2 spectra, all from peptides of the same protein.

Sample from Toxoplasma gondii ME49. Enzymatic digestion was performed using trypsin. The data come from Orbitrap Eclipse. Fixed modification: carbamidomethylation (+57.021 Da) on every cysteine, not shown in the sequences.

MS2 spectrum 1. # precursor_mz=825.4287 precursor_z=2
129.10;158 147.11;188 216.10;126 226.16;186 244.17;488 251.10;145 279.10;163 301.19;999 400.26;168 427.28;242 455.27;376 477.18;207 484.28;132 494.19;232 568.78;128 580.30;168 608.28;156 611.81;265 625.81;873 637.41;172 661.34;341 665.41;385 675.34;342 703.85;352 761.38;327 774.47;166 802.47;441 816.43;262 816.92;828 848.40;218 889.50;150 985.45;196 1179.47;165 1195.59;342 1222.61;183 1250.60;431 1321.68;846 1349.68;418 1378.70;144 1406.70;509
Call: RGQLPLHSSCNVGPK
Conf.: 0.99
Peak assignments: [(129.10, "y1-H2O"), (147.11, "y1"), (226.16, "y2-H2O"), (244.17, "y2"), (301.19, "y3"), (400.26, "y4"), (427.28, "a4"), (455.27, "b4"), (568.78, "b10²⁺"), (625.81, "b11²⁺"), (637.41, "a6"), (665.41, "b6"), (675.34, "b12²⁺"), (703.85, "b13²⁺"), (774.47, "a7"), (802.47, "b7"), (816.43, "p-H2O²⁺"), (816.92, "p-NH3²⁺"), (848.40, "y8"), (889.50, "b8"), (985.45, "y9"), (1195.59, "y11"), (1222.61, "a11"), (1250.60, "b11"), (1321.68, "a12"), (1349.68, "b12"), (1378.70, "a13"), (1406.70, "b13")]

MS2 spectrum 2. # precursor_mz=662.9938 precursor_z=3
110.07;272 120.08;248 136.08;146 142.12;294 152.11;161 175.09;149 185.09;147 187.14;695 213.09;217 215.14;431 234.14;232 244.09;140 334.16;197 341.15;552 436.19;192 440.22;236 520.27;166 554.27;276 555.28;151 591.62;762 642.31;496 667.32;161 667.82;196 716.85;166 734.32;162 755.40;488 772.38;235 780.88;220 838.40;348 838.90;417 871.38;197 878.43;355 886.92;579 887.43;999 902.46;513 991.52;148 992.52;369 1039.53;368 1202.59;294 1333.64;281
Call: LTPDQVMYHFISGYTSK
Conf.: 0.99
Peak assignments: [(110.07, "Imm-H"), (120.08, "Imm-F"), (136.08, "Imm-Y"), (185.09, "int. PD-CO"), (187.14, "a2"), (213.09, "int. PD"), (215.14, "b2"), (234.14, "y2"), (244.09, "int. DQ"), (341.15, "int. PDQ"), (440.22, "int. PDQV"), (520.27, "y9²⁺"), (555.28, "b5"), (591.62, "y15³⁺"), (642.31, "y6"), (667.32, "y11²⁺"), (667.82, "y11²⁺ 13C"), (716.85, "b12²⁺"), (734.32, "int. PDQVMY"), (755.40, "y7"), (780.88, "y13²⁺"), (838.40, "y14²⁺"), (838.90, "y14²⁺ 13C"), (886.92, "y15²⁺"), (887.43, "y15²⁺ 13C"), (902.46, "y8"), (1039.53, "y9"), (1202.59, "y10"), (1333.64, "y11")]

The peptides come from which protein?
phosphoenolpyruvate carboxykinase (ATP) (TGME49_289650, A0A125YIU8).

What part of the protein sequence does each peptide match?
RGQLPLHSSCNVGPK (357-371), LTPDQVMYHFISGYTSK (506-522).

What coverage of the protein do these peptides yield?
Sequence coverage is 5% (32 of 677 residues).